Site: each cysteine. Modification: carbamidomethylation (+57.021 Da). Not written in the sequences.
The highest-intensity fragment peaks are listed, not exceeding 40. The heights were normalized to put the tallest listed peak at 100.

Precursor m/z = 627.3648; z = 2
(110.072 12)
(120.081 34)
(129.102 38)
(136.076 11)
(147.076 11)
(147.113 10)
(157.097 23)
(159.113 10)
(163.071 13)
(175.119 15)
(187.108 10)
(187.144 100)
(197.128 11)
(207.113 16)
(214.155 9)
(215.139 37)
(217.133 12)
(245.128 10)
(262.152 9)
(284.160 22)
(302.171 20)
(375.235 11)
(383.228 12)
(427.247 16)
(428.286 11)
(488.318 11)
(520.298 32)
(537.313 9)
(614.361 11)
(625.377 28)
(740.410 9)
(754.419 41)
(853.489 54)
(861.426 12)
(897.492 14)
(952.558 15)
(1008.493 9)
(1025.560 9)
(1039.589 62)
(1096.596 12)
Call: TLSVVEHLISR [0.99]
Chemical formula: C55H96N16O17
Theoretical neutral mass: 1252.7139 Da
Error: +0.9 ppm
Share of listed intensity explained: 65%
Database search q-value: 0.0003
Organism: Phaffia rhodozyma
Neutral mass: 1252.715 Da
Stretches of unproven order: T1-L2
Annotated peaks: 187.144: a2 | 1039.589: y9 | 853.489: y7 | 754.419: y6 | 215.139: b2 | 520.298: y9++ | 625.377: y5 | 284.160: b3-H2O | 302.171: b3 | 427.247: y7++ | 952.558: y8 | 175.119: y1 | 383.228: b4-H2O | 110.072: imm. H | 197.128: b2-H2O | 375.235: y3 | 488.318: y4 | 187.108: int. SV | 159.113: int. SV-CO | 262.152: y2

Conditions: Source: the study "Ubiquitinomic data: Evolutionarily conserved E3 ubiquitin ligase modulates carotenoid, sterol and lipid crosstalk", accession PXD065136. The material is from Phaffia rhodozyma. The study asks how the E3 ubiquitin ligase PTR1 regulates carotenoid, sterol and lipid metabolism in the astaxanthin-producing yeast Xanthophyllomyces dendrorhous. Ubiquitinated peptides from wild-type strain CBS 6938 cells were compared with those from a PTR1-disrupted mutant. The protease used was trypsin. MS/MS on Q Exactive HF-X, fragmentation by HCD.